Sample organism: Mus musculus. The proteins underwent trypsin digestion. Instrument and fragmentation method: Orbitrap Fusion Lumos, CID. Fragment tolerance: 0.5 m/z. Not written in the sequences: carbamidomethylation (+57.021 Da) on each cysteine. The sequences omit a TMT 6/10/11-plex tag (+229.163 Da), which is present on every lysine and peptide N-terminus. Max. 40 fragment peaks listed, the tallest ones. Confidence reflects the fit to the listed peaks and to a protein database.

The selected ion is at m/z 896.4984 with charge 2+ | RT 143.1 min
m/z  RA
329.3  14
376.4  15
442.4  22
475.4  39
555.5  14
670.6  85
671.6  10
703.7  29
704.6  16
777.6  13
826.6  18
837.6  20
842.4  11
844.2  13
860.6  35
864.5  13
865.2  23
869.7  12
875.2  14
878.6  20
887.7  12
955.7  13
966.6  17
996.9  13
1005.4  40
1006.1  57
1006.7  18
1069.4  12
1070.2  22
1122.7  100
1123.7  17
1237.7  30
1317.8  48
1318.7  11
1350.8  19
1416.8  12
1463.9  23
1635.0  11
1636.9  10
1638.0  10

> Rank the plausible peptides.
VLIDGVECSDVK 99%

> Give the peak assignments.
329.3 (b1), 376.4 (y1), 442.4 (b2), 475.4 (y2), 555.5 (b3), 670.6 (b4), 671.6 (b4+i), 826.6 (b6), 837.6 (y5), 887.7 (prec-H2O(2+)), 955.7 (b7), 966.6 (y6), 1122.7 (y8), 1123.7 (y8+i), 1237.7 (y9), 1317.8 (b10), 1318.7 (b10+i), 1350.8 (y10), 1416.8 (b11), 1463.9 (y11)

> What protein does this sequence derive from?
Phosphofurin acidic cluster sorting protein 2 (Pacs2, Q3V3Q7), residues 824 to 835.

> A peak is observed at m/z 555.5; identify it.
m/z: 555.5 | Ion: b3 | Description: the first 3 residues (VLI), charge 1+